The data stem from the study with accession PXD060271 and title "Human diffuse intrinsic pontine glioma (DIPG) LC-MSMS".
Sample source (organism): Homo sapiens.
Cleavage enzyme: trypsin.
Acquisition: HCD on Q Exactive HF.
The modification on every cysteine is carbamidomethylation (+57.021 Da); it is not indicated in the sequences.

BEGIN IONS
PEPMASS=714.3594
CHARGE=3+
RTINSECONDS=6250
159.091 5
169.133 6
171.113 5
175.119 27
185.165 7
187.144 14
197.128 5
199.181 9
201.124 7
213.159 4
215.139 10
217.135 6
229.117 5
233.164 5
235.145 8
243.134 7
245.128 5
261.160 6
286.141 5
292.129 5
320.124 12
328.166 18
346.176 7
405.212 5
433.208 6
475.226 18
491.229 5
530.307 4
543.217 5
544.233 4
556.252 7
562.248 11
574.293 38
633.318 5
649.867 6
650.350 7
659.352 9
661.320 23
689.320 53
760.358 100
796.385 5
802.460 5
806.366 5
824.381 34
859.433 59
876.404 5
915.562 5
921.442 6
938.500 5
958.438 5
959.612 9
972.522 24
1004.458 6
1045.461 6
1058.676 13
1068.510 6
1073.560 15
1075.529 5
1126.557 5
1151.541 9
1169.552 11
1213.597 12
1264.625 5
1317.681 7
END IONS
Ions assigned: y1 +R at 175.12, y4 +NAD at 475.23, y5 +V at 574.29, y6 +D at 689.32, y7 +A at 760.36, y8 +V at 859.43, y10 +TL at 1073.56, y12 +PF at 1317.68, b3 +N[Deamidated]GF at 320.12, b4 +L at 433.21, b5 +E at 562.25, b6 +V at 661.32, b7 +Y at 824.38, b8 +P at 921.44, b9 +F at 1068.51, b10 +T at 1169.55, b7-18 at 806.37, b10-18 at 1151.54, b11-18 at 1264.63, a3 at 292.13, a4 at 405.21, a7 at 796.39, internal VA at 171.11, internal LV-28 at 185.17, internal TL-28 at 187.14, internal TL-18 at 197.13, internal EV-28 at 201.12, internal LV at 213.16, internal TL at 215.14, internal PF-28 at 217.14, internal EV at 229.12, internal FL-28 at 233.16, internal LE at 243.13, internal PF at 245.13, internal FL at 261.16, internal VAD at 286.14, internal PFT-18 at 328.17, internal PFT at 346.18
Candidate: N[Deamidated]GFLEVYPFTLVADVNADR, high, 98%
Mods: deamidation on N1 | Elemental formula: C98H145N23O31 | Bonds covered: 14 of 18 | Species: Homo sapiens | Order not shown by the fragments: N1-F3, N16-D18